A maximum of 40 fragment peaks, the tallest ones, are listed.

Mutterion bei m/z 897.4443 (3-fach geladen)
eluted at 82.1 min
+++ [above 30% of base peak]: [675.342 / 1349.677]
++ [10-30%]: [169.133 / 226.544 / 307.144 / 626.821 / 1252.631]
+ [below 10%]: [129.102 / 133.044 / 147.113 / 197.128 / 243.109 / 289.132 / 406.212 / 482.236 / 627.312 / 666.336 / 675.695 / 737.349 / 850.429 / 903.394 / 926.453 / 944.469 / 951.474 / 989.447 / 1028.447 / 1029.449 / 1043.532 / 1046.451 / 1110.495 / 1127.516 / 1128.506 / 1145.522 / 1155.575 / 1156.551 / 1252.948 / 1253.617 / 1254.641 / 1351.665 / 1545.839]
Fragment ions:
147.113	y1+
307.144	y2+
406.212	y3+
737.349	y6+
850.429	y7+
951.474	y8+
1155.575	y10+
1252.631	y11+
626.821	y11++
1349.677	y12+
675.342	y12++
243.109	b3+
989.447	b10+
1046.451	b11+
1145.522	b12+
129.102	y1-H2O+
289.132	y2-H2O+
666.336	y12-H2O++
1028.447	b11-H2O+
1029.449	b11-NH3+
1127.516	b12-H2O+
1128.506	b12-NH3+
169.133	VP-CO internal
197.128	VP internal
133.044	C(cam) immonium
Rank 1: GANLAEM(+15.99)TNAGVPVPPGFTITTEVC(+57.02)K
Reliability: 99%
Theoretical neutral mass: 2689.3091 Da
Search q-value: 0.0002
Source protein: Pyruvate, phosphate dikinase (SAMN02745226_00613, A0A1M7S7Q3)
Protein positions: 28-53
Protein's organism: Fervidobacterium gondwanense
Observed mass: 2689.311 Da
Residues the ladder does not order: G1-N3, L4-A10, P13-V14, G17-F18, T21-E23

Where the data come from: The sample was obtained from Fervidobacterium gondwanense DSM 13020. Sample details: strain: DSM 13020; genome: CP126501. The protease here was trypsin. Instrument | Orbitrap Exploris 480.